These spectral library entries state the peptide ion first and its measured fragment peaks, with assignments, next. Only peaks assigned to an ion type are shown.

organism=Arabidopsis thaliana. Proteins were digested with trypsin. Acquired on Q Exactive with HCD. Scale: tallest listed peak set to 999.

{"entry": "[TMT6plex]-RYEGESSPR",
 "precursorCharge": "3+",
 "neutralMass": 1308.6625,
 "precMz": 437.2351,
 "ms2": {"112.089": [368, "Imm-R-NH3"], "136.078": [427, "Imm-Y"], "158.095": [343, "y1-NH3"], "175.122": [999, "y1"], "187.072": [93, "int EG"], "193.643": [164, "b1^2+"], "230.175": [297, "whole tag"], "255.149": [539, "y2-NH3"], "272.176": [472, "y2"], "339.697": [147, "b3^2+"], "359.209": [115, "y3"], "428.235": [114, "y4-H2O"], "432.732": [252, "b5^2+"], "446.244": [627, "y4"], "476.249": [264, "b6^2+"], "510.759": [174, "b7-H2O^2+"], "519.764": [382, "b7^2+"], "532.321": [324, "b2-NH3"], "533.318": [138, "b2-NH3 iso1"], "575.289": [171, "y5"], "632.311": [335, "y6"], "661.364": [170, "b3-NH3"], "718.376": [481, "b4-NH3"], "761.348": [111, "y7"], "924.420": [92, "y8"]}}
How sure: confident

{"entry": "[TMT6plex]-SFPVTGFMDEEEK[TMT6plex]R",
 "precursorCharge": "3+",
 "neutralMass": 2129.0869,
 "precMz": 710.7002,
 "ms2": {"112.086": [65, "Imm-R-NH3"], "120.080": [610, "Imm-F"], "169.133": [238, "int PV-CO"], "175.118": [351, "y1"], "197.127": [140, "int PV"], "230.169": [999, "whole tag"], "266.691": [298, "y2^2+"], "289.205": [173, "a1"], "317.201": [564, "b1"], "331.212": [154, "y3^2+"], "395.733": [174, "y4^2+"], "436.274": [279, "a2"], "451.245": [71, "y5-H2O^2+"], "460.254": [598, "y5^2+"], "464.269": [654, "b2"], "532.378": [85, "y2"], "632.396": [100, "a4"], "644.393": [73, "y3-NH3"], "660.390": [306, "b4"], "661.402": [142, "b4 iso1"], "685.325": [74, "y9^2+"], "704.695": [65, "p-H2O^3+"], "735.856": [179, "y10^2+"], "761.433": [128, "b5"], "773.436": [89, "y4-NH3"], "785.379": [68, "y11^2+"], "790.467": [68, "y4"], "818.457": [262, "b6"], "833.915": [593, "y12^2+"], "907.448": [171, "y13^2+"], "919.506": [119, "y5"], "965.521": [133, "b7"], "978.481": [133, "b13^2+"], "1017.500": [72, "y6-NH3"], "1034.526": [112, "y6"], "1165.569": [90, "y7"], "1211.595": [121, "b9"], "1369.656": [154, "y9"], "1470.698": [204, "y10"], "1569.782": [77, "y11"], "1666.823": [68, "y12"]}}
How sure: confident

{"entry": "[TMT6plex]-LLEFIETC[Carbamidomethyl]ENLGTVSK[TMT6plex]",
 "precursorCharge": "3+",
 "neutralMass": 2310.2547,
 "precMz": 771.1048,
 "ms2": {"120.082": [954, "Imm-F"], "230.173": [754, "whole tag"], "343.262": [288, "b1"], "376.277": [696, "y1"], "456.347": [220, "b2"], "463.311": [999, "y2"], "585.391": [383, "b3"], "663.429": [179, "y4"], "702.447": [143, "y5-H2O"], "720.458": [467, "y5"], "732.460": [722, "b4"], "845.545": [306, "b5"], "974.587": [421, "b6"], "1075.647": [241, "b7"]}}
How sure: confident

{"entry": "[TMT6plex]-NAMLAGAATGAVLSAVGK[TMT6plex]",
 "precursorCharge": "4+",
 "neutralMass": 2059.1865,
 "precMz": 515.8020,
 "ms2": {"212.102": [81, "int ATG-H2O"], "230.112": [101, "int ATG"], "230.169": [206, "whole tag"], "376.276": [254, "y1"], "415.249": [247, "b2"], "433.295": [999, "y2"], "532.366": [327, "y3"], "546.285": [527, "b3"], "603.403": [109, "y4"], "659.375": [237, "b4"], "690.433": [251, "y5"], "730.408": [164, "b5"], "787.427": [317, "b6"], "858.468": [138, "b7"]}}
How sure: confident